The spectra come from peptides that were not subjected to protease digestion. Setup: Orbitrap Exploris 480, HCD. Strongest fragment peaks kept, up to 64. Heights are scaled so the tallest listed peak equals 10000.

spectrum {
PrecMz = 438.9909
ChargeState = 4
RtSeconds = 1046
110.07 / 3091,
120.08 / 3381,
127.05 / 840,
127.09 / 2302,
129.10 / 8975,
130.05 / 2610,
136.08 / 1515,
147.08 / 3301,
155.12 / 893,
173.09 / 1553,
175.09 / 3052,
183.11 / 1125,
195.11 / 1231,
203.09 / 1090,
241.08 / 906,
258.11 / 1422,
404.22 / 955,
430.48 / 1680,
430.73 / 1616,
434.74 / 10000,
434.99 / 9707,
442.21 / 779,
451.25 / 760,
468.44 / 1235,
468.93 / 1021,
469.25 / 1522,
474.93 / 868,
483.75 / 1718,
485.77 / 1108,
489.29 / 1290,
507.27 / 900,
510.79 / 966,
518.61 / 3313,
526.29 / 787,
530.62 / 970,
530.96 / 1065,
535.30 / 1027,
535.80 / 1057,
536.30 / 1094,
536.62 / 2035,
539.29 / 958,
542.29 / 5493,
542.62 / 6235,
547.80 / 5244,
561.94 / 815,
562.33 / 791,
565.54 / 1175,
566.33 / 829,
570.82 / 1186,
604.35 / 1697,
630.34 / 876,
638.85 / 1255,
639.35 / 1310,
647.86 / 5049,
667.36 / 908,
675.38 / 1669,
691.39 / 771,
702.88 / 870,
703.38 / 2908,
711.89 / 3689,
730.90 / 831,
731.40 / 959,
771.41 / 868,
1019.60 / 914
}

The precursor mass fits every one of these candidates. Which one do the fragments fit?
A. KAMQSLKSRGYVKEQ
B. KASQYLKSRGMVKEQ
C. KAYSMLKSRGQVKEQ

Candidate A. b and y ions matched: 12 for A, 6 for B and 6 for C.

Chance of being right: 99%
Assigned peaks:
  130.05 y1-NH3
  136.08 imm. Y
  147.08 y1
  175.09 internal AM-CO
  183.11 b2-NH3
  203.09 internal AM
  258.11 y2-H2O
  404.22 y3
  434.74 parent-NH3 4+
  434.99 parent-NH3 4+ iso1
  442.21 b4-NH3
  474.93 y12 3+
  483.75 y8 2+
  518.61 y13 3+
  535.30 b10-H2O 2+
  535.80 b10-H2O 2+ iso1
  536.30 b14 3+
  539.29 y9-NH3 2+
  542.29 y14 3+
  542.62 y14 3+ iso1
  547.80 y9 2+
  604.35 y10 2+
  638.85 y11-H2O 2+
  639.35 y11-NH3 2+
  647.86 y11 2+
  675.38 b12 2+
  702.88 y12-H2O 2+
  703.38 y12-NH3 2+
  711.89 y12 2+
  730.90 b13-NH3 2+
  731.40 b13-NH3 2+ iso1